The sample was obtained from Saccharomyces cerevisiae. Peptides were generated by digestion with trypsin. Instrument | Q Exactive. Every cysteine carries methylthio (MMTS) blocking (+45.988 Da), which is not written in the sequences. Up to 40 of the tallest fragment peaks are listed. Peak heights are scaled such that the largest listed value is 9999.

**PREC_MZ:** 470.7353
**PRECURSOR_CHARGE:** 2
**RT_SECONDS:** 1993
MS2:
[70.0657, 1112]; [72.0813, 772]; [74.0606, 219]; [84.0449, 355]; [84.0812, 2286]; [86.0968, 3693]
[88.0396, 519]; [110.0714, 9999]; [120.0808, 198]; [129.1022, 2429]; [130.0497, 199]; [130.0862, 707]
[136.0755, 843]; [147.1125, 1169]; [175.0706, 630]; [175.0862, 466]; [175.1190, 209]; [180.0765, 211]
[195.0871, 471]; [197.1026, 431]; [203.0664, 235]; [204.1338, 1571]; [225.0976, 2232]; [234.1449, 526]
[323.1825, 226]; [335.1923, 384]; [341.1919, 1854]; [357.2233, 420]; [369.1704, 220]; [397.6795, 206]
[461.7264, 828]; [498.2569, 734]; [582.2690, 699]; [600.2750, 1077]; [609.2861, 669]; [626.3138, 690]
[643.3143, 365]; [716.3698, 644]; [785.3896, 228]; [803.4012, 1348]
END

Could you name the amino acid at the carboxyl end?
K = lysine.

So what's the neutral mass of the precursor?
The m/z less the proton mass (1.00728), all multiplied by 2, is 939.456 Da.

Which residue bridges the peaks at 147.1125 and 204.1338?
The peaks are 57.0213 apart, matching glycine (G) with residue mass 57.0215.

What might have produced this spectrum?
HSFLDHGK [99%]

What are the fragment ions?
147.11 y1, 204.13 y2, 341.19 y3, 716.37 y6, 803.40 y7, 225.10 b2, 600.28 b5, 369.17 b6²⁺, 397.68 b7²⁺, 129.10 y1-H2O, 130.09 y1-NH3, 323.18 y3-H2O, 785.39 y7-H2O, 582.27 b5-H2O, 197.10 a2, 461.73 precursor-H2O²⁺, 195.09 internal HG, 84.08 imm(K-NH3), 86.10 imm(L/I), 88.04 imm(D), 110.07 imm(H), 120.08 imm(F)

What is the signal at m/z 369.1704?
Peak at m/z 369.1704, assigned b6²⁺: the first 6 residues (HSFLDH), charge 2+.

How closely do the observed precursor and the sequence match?
By calculation the m/z is 470.7354, which means an error of -0.2 ppm.

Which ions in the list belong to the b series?
b2, b5, b6 and b7.

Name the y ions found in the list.
y1, y2, y3, y6 and y7.